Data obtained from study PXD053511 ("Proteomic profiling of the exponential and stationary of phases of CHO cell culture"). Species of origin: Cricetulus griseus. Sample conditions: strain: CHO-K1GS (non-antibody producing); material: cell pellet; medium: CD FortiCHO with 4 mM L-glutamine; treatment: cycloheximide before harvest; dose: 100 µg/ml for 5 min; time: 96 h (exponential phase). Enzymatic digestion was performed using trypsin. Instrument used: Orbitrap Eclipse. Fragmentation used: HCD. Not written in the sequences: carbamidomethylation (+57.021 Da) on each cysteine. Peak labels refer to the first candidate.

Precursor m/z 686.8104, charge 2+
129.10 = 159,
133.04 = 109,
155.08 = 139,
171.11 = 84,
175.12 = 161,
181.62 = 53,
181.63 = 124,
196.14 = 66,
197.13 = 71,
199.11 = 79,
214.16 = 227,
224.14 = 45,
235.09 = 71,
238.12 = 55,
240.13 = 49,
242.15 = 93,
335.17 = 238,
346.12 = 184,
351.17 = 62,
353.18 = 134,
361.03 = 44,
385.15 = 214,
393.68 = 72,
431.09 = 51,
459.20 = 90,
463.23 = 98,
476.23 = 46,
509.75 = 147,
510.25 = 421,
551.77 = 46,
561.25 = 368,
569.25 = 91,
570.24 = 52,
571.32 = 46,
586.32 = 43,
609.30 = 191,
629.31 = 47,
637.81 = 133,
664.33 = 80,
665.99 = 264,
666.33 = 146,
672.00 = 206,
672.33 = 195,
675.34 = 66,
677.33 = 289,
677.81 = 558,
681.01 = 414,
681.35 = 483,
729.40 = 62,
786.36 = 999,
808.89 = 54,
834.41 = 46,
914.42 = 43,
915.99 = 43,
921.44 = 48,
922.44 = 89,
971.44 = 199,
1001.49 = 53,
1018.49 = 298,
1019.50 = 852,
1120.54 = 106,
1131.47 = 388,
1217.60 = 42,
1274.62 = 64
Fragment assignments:
175.12,y1
561.25,y4
786.36,y6
393.68,y6^2
914.42,y7
971.44,y8
1131.47,y9
242.15,b2
459.20,b4
224.14,b2-18
385.15,b3-17
569.25,b5-18
570.24,b5-17
214.16,a2
677.81,precursor-18^2
346.12,CGQ internal
133.04,immonium C(cam)
Putative IDs:
#1 QICGQPQPCER (confidence 99%)
Formula: C54H89N19O19S2; Mass error: +2.8 ppm; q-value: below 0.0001; Neutral mass: 1371.606 Da